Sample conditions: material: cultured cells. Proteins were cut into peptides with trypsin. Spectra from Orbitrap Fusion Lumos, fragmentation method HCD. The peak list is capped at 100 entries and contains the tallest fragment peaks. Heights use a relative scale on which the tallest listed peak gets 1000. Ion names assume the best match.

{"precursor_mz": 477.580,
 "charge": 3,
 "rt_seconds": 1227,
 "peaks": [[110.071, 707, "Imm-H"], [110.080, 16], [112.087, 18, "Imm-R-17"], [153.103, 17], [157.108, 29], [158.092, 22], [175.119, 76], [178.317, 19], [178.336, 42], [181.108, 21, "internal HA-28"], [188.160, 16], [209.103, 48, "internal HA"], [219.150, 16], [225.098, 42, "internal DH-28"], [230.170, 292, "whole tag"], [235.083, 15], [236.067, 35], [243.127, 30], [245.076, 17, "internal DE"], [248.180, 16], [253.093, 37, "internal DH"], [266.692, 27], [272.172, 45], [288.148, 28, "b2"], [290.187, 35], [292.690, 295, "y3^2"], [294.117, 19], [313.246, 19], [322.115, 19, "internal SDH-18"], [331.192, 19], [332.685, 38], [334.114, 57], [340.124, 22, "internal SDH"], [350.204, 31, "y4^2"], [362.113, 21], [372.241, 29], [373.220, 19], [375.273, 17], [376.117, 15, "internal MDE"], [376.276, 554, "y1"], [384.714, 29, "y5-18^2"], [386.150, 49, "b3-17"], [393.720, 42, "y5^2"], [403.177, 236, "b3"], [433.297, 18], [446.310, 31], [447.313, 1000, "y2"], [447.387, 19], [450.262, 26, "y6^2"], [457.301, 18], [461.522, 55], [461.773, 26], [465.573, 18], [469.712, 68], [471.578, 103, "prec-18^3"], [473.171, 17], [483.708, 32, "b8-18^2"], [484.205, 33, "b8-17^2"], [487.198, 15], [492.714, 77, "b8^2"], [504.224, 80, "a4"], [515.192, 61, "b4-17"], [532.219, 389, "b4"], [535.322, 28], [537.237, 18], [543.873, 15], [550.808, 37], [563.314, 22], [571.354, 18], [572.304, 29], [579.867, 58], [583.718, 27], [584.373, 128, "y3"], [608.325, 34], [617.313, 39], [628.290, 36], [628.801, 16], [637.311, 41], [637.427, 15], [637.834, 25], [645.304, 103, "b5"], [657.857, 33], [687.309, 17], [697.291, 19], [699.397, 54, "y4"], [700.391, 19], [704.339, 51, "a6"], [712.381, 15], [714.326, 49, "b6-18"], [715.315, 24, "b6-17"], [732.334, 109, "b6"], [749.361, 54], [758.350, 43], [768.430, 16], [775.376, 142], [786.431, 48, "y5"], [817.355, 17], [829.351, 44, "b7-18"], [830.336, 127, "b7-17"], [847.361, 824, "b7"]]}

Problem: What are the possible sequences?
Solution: RMDEISDHAK[TMT6plex]
Confidence in the match: 99%